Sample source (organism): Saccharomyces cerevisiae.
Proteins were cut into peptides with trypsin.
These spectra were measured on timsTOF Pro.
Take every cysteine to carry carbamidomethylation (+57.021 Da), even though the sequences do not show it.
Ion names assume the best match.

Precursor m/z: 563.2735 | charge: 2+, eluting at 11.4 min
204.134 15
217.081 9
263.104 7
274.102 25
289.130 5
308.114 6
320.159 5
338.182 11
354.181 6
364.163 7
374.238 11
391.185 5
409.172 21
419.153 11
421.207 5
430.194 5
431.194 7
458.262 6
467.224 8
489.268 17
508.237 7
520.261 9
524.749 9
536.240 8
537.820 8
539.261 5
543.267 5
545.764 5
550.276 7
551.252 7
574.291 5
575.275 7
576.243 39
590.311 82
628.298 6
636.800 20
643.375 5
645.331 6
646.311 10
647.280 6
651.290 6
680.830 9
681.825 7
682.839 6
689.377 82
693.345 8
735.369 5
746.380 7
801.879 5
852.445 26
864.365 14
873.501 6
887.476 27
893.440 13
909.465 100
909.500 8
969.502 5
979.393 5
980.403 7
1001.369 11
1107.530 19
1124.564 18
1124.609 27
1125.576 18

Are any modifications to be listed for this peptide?
No, none to report.

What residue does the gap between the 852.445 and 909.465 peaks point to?
For a gap of 57.020, the match is glycine (G), with residue mass 57.021.

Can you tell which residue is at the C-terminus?
Lysine, K.

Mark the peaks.
204.134 -> y2 | 374.238 -> y4 | 489.268 -> y5 | 590.311 -> y6 | 689.377 -> y7 | 852.445 -> y8 | 909.465 -> y9 | 217.081 -> b2 | 274.102 -> b3 | 536.240 -> b5 | 419.153 -> b4-H2O | 508.237 -> a5 | 320.159 -> internal-GYV | 421.207 -> internal-GYVT

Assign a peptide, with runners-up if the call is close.
SEGYVTDGLGK
Estimated probability: 0.99
Alternative assignments: none found